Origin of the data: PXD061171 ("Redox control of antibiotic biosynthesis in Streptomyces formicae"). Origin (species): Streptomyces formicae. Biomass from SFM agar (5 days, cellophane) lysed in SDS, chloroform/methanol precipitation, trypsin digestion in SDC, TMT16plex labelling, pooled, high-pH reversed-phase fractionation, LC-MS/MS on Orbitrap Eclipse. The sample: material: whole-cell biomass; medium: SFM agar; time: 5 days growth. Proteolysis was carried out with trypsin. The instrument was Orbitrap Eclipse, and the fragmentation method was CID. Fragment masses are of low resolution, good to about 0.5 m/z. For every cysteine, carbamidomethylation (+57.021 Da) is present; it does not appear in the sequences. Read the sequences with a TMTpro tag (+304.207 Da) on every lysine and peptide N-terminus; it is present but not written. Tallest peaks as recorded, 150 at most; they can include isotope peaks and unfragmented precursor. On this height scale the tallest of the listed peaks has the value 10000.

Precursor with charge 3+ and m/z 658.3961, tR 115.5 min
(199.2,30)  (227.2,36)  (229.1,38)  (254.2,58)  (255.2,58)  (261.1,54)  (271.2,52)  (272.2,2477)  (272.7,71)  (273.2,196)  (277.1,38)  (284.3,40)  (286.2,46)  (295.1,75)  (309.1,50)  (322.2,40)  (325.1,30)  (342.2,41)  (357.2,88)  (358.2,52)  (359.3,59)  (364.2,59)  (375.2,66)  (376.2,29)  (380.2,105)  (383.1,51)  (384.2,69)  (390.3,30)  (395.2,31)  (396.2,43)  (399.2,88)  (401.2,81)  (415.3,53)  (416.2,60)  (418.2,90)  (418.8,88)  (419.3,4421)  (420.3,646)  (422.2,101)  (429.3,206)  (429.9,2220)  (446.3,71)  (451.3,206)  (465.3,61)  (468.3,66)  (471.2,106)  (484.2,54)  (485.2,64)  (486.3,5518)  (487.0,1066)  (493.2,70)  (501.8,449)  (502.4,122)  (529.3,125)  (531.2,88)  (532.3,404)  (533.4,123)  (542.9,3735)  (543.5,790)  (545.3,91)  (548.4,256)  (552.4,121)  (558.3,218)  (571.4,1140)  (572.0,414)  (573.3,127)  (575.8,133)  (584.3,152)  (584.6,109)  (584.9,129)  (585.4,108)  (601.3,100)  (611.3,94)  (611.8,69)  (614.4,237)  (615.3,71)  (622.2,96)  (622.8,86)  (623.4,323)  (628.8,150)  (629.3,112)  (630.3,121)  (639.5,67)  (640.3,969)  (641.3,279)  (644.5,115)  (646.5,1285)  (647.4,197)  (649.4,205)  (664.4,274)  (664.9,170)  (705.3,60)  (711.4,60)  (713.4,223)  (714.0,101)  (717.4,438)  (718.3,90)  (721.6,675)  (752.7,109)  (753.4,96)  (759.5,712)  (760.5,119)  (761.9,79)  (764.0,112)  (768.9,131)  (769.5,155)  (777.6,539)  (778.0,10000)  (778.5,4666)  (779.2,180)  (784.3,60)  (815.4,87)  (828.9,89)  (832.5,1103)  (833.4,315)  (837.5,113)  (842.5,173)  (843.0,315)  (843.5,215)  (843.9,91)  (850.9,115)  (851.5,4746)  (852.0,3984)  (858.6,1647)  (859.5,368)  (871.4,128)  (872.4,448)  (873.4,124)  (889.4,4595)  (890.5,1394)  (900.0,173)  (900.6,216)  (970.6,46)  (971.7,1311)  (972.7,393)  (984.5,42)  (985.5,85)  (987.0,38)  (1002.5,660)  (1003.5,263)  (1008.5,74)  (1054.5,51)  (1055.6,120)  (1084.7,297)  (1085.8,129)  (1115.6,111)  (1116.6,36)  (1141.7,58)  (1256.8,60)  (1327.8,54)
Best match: LILDVLLGDANLFPR [99%]
Chemical formula: C86[13C]7H154N20[15N]2O24; Precursor mass error: -0.9 ppm; Species: Streptomyces formicae; Precursor neutral mass: 1972.166 Da; Residues whose order the peaks leave open: L1-D4, P14-R15
Annotation: 272.2 is y(2), 419.3 is y(3), 420.3 is y(3) iso1, 429.9 is b(5)++, 486.3 is b(6)++, 501.8 is y(9)++, 532.3 is y(4), 533.4 is y(4) iso1, 542.9 is b(7)++, 558.3 is y(10)++, 571.4 is b(8)++, 646.5 is y(5), 647.4 is y(5) iso1, 664.4 is b(10)++, 717.4 is y(6), 718.3 is y(6) iso1, 721.6 is b(11)++, 759.5 is b(4), 760.5 is b(4) iso1, 778.0 is b(12)++, 832.5 is y(7), 833.4 is y(7) iso1, 851.5 is b(13)++, 858.6 is b(5), 859.5 is b(5) iso1, 872.4 is y(8)-NH3, 873.4 is y(8)-NH3 iso1, 889.4 is y(8), 890.5 is y(8) iso1, 971.7 is b(6), 972.7 is b(6) iso1, 1002.5 is y(9), 1003.5 is y(9) iso1, 1084.7 is b(7), 1085.8 is b(7) iso1